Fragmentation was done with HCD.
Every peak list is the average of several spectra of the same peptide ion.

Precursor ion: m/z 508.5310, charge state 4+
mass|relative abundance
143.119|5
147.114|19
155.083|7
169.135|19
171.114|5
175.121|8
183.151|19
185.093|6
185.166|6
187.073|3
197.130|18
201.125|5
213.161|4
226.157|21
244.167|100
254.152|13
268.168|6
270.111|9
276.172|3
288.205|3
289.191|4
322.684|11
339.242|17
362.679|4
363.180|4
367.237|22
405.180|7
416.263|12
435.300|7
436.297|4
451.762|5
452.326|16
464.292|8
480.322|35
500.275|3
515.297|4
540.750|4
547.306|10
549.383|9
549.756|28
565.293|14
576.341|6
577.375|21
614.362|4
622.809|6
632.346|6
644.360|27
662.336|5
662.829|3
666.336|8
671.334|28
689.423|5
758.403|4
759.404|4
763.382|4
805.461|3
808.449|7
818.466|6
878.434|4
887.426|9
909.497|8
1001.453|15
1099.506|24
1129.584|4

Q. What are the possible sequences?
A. LGPVIPLPDGYTGHVRDPK
Est. probability: 99%

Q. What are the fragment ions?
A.
* 143.119 = a2
* 147.114 = y1
* 155.083 = internal GP
* 169.135 = internal PV-28
* 171.114 = b2
* 185.166 = internal VI-28
* 197.130 = internal PV
* 213.161 = internal VI
* 226.157 = y2-18
* 244.167 = y2
* 254.152 = internal GPV
* 268.168 = b3
* 270.111 = internal PDG
* 339.242 = a4
* 367.237 = b4
* 452.326 = a5
* 480.322 = b5
* 515.297 = y4
* 549.383 = a6
* 565.293 = y10^2+
* 577.375 = b6
* 614.362 = y5
* 622.809 = y11^2+
* 662.336 = y12-18^2+
* 662.829 = y12-17^2+
* 671.334 = y12^2+
* 808.449 = y7
* 909.497 = y8
* 1129.584 = y10